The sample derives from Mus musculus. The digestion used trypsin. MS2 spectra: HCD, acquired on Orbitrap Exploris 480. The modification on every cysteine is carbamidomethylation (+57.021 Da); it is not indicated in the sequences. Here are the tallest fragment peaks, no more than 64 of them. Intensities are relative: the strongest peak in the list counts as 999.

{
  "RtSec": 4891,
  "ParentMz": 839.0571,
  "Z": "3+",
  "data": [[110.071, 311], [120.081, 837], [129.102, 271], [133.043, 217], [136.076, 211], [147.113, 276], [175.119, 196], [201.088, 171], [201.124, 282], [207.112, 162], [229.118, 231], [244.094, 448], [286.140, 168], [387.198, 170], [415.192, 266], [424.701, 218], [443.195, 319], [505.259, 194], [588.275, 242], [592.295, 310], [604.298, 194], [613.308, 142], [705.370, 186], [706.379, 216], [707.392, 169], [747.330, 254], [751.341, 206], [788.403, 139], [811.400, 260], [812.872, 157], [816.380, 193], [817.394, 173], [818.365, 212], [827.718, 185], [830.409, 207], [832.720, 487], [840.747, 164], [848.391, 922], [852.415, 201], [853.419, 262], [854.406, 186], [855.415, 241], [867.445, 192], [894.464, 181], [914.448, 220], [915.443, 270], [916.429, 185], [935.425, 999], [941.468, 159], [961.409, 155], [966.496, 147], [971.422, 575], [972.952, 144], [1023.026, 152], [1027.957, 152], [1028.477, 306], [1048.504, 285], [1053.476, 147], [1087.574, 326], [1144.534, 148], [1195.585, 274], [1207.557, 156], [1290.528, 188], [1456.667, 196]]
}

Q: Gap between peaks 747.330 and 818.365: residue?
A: Here the gap is 71.035, a match for alanine (A) with its residue mass of 71.037.

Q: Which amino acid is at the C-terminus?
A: Residue: arginine (R).

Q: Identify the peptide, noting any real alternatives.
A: ADQDLGFAIQTCFISPYSNPDR, probability 0.99

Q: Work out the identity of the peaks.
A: 175.12 is y1 +R, 387.20 is y3 +PD, 588.28 is y5 +SN, 751.34 is y6 +Y, 848.39 is y7 +P, 424.70 is y7^2+, 935.43 is y8 +S, 1048.50 is y9 +I, 1195.59 is y10 +F, 1456.67 is y12 +TC, 747.33 is b7, 818.37 is b8 +A, 286.14 is DLG internal, 120.08 is imm. F, 133.04 is imm. C(cam), 136.08 is imm. Y

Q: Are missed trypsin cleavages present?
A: Missed sites: 0.

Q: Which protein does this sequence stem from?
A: Transforming growth factor beta receptor type 3 (Tgfbr3, O88393), residues 627 to 648.

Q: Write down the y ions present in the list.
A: y1, y3, y5, y6, y7, y8, y9, y10 and y12.